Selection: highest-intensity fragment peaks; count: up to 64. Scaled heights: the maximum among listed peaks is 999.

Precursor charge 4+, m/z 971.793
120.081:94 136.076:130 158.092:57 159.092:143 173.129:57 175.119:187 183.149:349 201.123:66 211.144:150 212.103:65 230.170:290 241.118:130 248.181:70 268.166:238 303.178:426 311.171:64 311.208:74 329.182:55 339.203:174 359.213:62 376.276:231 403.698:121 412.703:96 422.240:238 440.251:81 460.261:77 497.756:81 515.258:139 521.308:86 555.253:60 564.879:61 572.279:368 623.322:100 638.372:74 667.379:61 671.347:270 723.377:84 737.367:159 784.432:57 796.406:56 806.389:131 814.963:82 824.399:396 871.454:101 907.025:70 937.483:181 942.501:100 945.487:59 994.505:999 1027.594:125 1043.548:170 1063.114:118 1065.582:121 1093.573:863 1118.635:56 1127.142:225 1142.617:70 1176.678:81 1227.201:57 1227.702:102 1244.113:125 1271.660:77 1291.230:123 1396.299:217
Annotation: imm Y at 136.076, y1-NH3 at 158.092, int(SL-CO) at 173.129, y1 at 175.119, int(PI-CO) at 183.149, int(SL) at 201.123, int(PI) at 211.144, tag ion at 230.170, int(PIG) at 268.166, y3 at 303.178, int(TVQ-H2O) at 311.171, int(TVQ) at 329.182, int(PIGA) at 339.203, b1 at 359.213, int(PIGAT) at 440.251, b2 at 460.261, y5 at 515.258, y6-NH3 at 555.253, y6 at 572.279, b3 at 623.322, y7 at 671.347, b4 at 737.367, y8 at 784.432, a5 at 796.406, b5-H2O at 806.389, y14^2 at 814.963, b5 at 824.399, y16^2 at 907.025, b6 at 937.483, y10 at 942.501, b7 at 994.505, y18^2 at 1027.594, y11 at 1043.548, y19^2 at 1063.114, a8 at 1065.582, b8 at 1093.573, y20-NH3^2 at 1118.635, y20^2 at 1127.142, y12 at 1142.617, y21^2 at 1176.678, y22^2 at 1227.201, y22^2+i at 1227.702, y13 at 1271.660, y24^2 at 1291.230, y26^2 at 1396.299
Ranked matches:
1. (tmt)-ETYNSLGVPIGATVQAIQAIK(tmt)EVTASLVGPDAGR - 0.99
Modifications: a TMT 6/10/11-plex tag on the N-terminus and a TMT 6/10/11-plex tag on K21
Elemental formula: C166[13C]8H289N43[15N]2O54
Calculated monoisotopic mass: 3883.1461 Da
Matched intensity: 80%
Bond coverage: 26 of 33
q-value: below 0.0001
Source protein: Allophycocyanin beta chain (apcB, P06113)
Protein positions: 114-147
Species: Synechococcus sp.
Neutral mass: 3883.143 Da
Stretches of unproven order: P9-I10, G11-A12, I17-Q18, A19-I20, A25-S26, P30-D31, A32-G33

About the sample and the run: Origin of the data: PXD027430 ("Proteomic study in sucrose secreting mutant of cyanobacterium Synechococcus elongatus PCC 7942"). Sample origin: Synechococcus elongatus PCC 7942 = FACHB-805. Experimental condition: strain: PCC 7942. Digestion was done with trypsin. These spectra were measured on Q Exactive HF.